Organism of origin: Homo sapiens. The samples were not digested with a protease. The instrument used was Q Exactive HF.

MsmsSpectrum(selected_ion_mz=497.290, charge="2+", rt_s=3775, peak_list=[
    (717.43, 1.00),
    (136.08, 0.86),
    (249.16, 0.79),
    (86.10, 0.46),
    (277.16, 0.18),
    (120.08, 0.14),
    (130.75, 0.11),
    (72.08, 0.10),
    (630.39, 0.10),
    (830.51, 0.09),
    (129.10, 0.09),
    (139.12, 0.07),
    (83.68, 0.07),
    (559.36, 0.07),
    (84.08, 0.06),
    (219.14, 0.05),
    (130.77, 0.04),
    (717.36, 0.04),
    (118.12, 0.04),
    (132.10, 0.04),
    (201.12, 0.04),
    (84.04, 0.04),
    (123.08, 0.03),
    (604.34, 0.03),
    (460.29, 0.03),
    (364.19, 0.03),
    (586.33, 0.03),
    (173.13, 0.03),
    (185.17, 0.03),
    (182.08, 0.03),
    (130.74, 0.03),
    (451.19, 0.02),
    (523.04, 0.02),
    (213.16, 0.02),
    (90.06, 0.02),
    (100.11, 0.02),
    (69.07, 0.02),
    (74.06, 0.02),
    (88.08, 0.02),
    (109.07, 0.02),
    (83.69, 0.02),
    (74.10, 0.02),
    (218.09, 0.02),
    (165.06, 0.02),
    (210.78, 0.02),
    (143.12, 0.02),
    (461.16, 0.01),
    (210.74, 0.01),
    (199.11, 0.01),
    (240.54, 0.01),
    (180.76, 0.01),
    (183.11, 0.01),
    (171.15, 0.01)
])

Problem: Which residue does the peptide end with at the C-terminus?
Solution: That is leucine or isoleucine (L/I).

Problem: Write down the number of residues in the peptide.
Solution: Its length is 9 residues.

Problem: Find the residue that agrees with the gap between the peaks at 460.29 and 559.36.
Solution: Gap: 99.07 | Match: valine (V) | Residue mass: 99.07

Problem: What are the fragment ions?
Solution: 132.10: y1 +L | 460.29: y4 +RAT | 559.36: y5 +V | 630.39: y6 +A | 717.43: y7 +S | 830.51: y8 +L | 277.16: b2 +YL | 364.19: b3 +S | 249.16: a2 | 173.13: internal-LS-CO | 183.11: internal-LS-H2O | 201.12: internal-LS | 72.08: imm V | 74.06: imm T | 86.10: imm L/I | 136.08: imm Y

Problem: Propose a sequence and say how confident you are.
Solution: YLSAVRATL
Estimated probability: 0.99
Runners-up: none

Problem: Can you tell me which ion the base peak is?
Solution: The signal at m/z 717.43 corresponds to y7, namely the last 7 residues (SAVRATL), charge 1+.

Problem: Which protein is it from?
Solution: Actin-related protein 2/3 complex subunit 4 (ARPC4, P59998), residues 8 to 16.